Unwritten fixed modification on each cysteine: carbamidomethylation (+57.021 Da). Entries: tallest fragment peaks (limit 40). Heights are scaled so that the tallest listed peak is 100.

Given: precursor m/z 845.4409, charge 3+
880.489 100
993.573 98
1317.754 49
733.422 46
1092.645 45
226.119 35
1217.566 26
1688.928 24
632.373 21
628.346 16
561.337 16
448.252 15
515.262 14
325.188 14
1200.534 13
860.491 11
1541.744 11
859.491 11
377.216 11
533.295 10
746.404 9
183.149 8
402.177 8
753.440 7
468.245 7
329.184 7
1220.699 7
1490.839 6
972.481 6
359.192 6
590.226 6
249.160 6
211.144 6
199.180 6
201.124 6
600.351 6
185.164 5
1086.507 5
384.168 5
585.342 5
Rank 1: WSQLITNEMNPQVLFTALATTR, probability 99%
Mods: none
Elemental formula: C113H180N30O34S
Explained intensity: 80%
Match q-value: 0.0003
Taxon: Saccharomyces cerevisiae
Measured neutral mass: 2533.301 Da
Residues whose order the peaks leave open: W1-Q3, T6-E8, M9-N10, T20-R22
Fragment assignments:
- y8, 880.489
- y9, 993.573
- y12, 1317.754
- y7, 733.422
- y10, 1092.645
- internal PQ, 226.119
- b10, 1217.566
- y6, 632.373
- b5, 628.346
- y5, 561.337
- y4, 448.252
- b4, 515.262
- internal PQV, 325.188
- b10-NH3, 1200.534
- b13, 1541.744
- y3, 377.216
- b3, 402.177
- internal SQL, 329.184
- y11, 1220.699
- b8, 972.481
- a5, 600.351
- b3-H2O, 384.168
- internal PQVLF, 585.342

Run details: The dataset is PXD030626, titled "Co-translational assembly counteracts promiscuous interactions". organism=Saccharomyces cerevisiae. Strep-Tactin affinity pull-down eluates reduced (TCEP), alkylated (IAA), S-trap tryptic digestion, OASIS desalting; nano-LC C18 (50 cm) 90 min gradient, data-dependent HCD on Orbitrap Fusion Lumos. Conditions of this sample: material: affinity pull-down eluate. The peptides come from proteins digested with trypsin. The instrument used was Orbitrap Fusion Lumos. Fragments with a clear isotope pattern were recalculated as singly charged ions.